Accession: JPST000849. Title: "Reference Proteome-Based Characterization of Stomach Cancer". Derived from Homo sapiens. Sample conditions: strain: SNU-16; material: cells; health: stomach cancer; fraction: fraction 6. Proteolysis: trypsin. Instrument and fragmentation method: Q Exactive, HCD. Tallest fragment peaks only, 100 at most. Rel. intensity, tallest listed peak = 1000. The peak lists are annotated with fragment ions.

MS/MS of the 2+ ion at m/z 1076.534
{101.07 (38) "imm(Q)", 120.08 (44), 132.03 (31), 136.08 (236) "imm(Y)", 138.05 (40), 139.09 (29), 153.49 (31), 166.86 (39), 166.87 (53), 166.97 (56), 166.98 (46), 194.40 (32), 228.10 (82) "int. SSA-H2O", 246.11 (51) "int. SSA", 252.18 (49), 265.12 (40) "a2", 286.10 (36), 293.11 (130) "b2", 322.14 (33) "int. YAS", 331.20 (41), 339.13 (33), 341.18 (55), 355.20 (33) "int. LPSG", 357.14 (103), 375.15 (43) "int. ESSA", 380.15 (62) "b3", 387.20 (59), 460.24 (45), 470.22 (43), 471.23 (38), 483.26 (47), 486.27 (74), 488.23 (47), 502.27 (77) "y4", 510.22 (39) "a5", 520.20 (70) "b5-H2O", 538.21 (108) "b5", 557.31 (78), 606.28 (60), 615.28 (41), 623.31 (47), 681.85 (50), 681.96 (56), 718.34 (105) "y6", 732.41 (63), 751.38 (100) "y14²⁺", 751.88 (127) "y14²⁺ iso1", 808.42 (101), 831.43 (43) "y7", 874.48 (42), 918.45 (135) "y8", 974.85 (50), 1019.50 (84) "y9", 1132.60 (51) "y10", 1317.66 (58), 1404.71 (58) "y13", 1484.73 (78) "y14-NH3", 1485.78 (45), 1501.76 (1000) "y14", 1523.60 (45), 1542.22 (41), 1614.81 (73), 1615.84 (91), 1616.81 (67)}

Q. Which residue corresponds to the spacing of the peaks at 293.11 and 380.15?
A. The residue mass of serine (S) is 87.03, which matches the gap of 87.04.

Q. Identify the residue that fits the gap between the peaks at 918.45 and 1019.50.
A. A difference of 101.05 is observed; it matches threonine (T), residue mass 101.05.

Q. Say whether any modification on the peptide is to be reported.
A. Yes. To be listed: a heavy SILAC label on R20.

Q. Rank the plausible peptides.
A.
  YESSALPSGQLTSLSEYASR(+6), probability 99%

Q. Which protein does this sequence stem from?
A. Heat shock protein 75 kDa, mitochondrial (TRAP1, Q12931), residues 470 to 489.

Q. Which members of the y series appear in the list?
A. y4, y6, y7, y8, y9, y10, y13 and y14.